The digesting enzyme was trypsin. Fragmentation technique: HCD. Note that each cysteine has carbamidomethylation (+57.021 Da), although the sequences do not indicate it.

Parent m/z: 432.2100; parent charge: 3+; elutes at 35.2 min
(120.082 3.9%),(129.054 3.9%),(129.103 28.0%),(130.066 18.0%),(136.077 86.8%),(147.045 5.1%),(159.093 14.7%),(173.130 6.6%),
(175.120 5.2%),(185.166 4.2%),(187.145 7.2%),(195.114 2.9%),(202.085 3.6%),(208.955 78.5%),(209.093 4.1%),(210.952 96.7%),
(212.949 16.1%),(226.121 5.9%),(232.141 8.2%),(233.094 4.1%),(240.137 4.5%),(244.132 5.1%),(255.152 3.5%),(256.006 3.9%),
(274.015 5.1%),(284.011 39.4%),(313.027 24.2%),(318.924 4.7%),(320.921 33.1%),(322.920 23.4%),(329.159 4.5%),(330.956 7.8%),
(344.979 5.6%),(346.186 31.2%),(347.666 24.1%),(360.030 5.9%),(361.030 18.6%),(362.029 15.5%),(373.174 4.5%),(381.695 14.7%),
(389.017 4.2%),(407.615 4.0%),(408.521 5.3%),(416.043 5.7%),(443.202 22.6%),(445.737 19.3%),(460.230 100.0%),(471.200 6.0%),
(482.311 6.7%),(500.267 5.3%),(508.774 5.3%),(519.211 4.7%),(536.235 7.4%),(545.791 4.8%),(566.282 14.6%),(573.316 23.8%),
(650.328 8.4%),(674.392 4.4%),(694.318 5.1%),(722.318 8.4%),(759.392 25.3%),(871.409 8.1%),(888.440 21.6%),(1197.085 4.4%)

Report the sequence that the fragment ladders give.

Given a precursor m/z of 432.2100 and a charge of 3+, the neutral mass equals 1293.608 Da.

The y ions, taken from the C-terminus, build up from water plus a proton (19.018):
y1 175.120: +156.102 = R
y2 232.141: +57.021 = G
y3 346.186: +114.045 = N
y4 460.230: +114.044 = N
y5 573.316: +113.086 = L/I
y6 759.392: +186.076 = W
y7 888.440: +129.048 = E
Delta (MH+ - last y): 406.18 = a gap of unknown composition

The b series goes from the N-terminus, and its starting value is a proton (1.007):
b? 536.235: +535.228 = a gap of unknown composition
b? 722.318: +186.083 = W

These steps get as far as {406.18}EWLNNGR, leaving the gaps open. L = Leu or Ile.

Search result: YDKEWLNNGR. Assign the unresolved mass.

The gap of 406.18 is YDK, calculated 406.185.
The peptide's calculated mass is 1293.610 Da.

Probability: 0.90
Peak assignments: y(1) (175.120) | y(2) (232.141) | y(3) (346.186) | y(4) (460.230) | y(5) (573.316) | y(6) (759.392) | y(7) (888.440) | y(8) 2+ (508.774) | y(9) 2+ (566.282) | b(4) (536.235) | b(5) (722.318) | y(3)-NH3 (329.159) | y(4)-NH3 (443.202) | y(7)-NH3 (871.409) | y(8)-NH3 2+ (500.267) | b(4)-NH3 (519.211) | a(5) (694.318) | DKE internal (373.174) | imm(Y) (136.077) | imm(W) (159.093)